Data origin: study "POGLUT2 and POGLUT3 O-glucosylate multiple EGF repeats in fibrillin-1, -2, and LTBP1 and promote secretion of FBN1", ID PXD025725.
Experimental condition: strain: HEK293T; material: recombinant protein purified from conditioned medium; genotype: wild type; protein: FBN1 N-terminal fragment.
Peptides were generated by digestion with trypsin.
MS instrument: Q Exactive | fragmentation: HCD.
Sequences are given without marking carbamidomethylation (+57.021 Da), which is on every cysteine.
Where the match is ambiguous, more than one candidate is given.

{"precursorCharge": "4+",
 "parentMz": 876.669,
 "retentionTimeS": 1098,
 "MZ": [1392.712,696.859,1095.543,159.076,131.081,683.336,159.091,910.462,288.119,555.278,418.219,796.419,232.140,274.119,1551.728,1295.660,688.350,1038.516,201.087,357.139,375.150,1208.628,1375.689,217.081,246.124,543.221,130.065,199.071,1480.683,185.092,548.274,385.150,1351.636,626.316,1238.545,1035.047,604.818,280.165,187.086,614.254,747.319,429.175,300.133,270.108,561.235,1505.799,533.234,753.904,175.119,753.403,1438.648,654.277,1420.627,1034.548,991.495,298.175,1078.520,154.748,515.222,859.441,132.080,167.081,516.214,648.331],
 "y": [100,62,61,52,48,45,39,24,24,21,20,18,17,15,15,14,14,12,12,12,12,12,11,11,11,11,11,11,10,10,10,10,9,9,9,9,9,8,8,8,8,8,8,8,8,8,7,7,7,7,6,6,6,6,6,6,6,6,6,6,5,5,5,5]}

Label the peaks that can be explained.
175.119: y1 +R, 232.140: y2 +G, 418.219: y3 +W, 555.278: y4 +H, 626.316: y5 +A, 683.336: y6 +G, 796.419: y7 +L, 910.462: y8 +N, 1038.516: y9 +Q, 1095.543: y10 +G, 548.274: y10++, 1208.628: y11 +I, 604.818: y11++, 1295.660: y12 +S, 648.331: y12++, 1392.712: y13 +P, 696.859: y13++, 1505.799: y14 +L, 753.403: y14++, 1034.548: y20++, 159.076: b2 +SA, 288.119: b3 +E, 375.150: b4 +S, 1078.520: y10-NH3, 1375.689: y13-NH3, 688.350: y13-NH3++, 270.108: b3-H2O, 357.139: b4-H2O, 543.221: b5-H2O, 614.254: b6-H2O, 131.081: a2, 167.081: int. PS-H2O, 185.092: int. PS, 199.071: int. ES-H2O, 201.087: int. AE, 217.081: int. ES, 246.124: int. SW-CO, 274.119: int. SW, 280.165: int. LPS-H2O, 298.175: int. LPS, 159.091: immonium W, 753.904: y14++ iso1, 1035.047: y20++ iso1

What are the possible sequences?
* SAESWAESCLWEHGPASLLPSIGQNLGAHWGR | almost certain

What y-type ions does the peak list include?
y1, y2, y3, y4, y5, y6, y7, y8, y9, y10, y11, y12, y13, y14 and y20.

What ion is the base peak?
Ion: y13. m/z: 1392.712. Corresponds to the last 13 residues (PSIGQNLGAHWGR), charge 1+.

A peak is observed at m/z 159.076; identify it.
m/z 159.076 is b2: the first 2 residues (SA), charge 1+.

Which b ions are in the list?
b2, b3 and b4.